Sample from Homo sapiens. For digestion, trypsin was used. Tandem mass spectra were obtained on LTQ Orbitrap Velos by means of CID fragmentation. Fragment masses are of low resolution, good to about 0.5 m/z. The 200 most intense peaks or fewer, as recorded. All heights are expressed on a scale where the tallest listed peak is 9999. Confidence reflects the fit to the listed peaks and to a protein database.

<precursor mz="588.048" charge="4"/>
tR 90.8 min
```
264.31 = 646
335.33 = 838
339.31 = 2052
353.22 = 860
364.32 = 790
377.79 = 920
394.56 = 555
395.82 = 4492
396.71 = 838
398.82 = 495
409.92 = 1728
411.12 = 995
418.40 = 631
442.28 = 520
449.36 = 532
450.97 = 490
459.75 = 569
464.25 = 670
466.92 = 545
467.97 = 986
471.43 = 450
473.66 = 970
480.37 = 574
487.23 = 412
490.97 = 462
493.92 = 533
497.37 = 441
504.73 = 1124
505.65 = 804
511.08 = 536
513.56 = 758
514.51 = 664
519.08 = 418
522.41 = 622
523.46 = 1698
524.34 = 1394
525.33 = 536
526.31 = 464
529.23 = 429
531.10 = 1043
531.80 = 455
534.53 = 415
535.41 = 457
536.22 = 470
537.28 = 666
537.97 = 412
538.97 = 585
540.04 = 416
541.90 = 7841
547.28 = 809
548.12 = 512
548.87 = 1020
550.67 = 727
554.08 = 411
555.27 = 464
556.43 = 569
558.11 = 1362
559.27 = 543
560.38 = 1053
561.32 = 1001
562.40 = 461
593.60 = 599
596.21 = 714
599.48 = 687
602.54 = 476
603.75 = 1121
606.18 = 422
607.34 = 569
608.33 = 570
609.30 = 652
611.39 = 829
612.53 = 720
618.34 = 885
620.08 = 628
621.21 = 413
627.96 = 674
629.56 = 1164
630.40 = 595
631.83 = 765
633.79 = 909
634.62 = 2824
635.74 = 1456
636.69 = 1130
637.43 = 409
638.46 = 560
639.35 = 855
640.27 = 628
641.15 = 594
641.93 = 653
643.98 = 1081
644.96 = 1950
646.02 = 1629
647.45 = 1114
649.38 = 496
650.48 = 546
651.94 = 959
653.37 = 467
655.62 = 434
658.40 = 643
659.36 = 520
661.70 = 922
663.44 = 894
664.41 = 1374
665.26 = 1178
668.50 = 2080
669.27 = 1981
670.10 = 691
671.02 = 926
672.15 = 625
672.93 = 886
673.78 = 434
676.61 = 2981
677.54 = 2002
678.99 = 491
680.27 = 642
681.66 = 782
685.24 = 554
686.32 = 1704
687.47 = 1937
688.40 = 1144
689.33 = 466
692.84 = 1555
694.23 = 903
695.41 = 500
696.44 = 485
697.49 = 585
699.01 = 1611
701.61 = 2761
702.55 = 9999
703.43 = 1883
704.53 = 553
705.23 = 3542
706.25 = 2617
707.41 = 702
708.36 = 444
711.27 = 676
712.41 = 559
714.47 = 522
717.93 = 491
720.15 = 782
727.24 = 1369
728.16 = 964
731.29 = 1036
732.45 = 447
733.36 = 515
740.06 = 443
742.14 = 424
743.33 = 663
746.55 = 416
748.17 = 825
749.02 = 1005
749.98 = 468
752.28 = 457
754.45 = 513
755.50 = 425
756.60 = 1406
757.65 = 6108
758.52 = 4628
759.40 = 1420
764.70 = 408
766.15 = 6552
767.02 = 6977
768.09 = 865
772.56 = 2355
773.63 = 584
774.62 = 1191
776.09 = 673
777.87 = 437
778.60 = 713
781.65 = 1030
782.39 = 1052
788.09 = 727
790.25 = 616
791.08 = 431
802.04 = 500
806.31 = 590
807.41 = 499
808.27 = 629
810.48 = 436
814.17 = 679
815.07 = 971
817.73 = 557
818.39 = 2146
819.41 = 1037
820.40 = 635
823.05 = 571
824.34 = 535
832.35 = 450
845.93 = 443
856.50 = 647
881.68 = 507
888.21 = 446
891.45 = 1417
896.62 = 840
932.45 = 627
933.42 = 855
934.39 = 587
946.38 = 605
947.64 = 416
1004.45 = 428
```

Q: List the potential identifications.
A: C(cam)LHM(ox)FLQDEIIDK(+4)SYTPSK(+4)
Assignment confidence: 0.99

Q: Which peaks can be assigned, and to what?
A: 702.55: y12++; 766.15: b12++ or y13++; 705.23: b5; 818.39: y7 or b6; 644.96: y11++; 409.92: b6++ or y7++; 686.32: y6; 558.11: b4; 353.22: b5++; 933.42: y8; 896.62: y15++; 335.33: y3; 946.38: b7; 934.39: y8 iso1; 559.27: b4 iso1

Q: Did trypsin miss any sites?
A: No missed sites.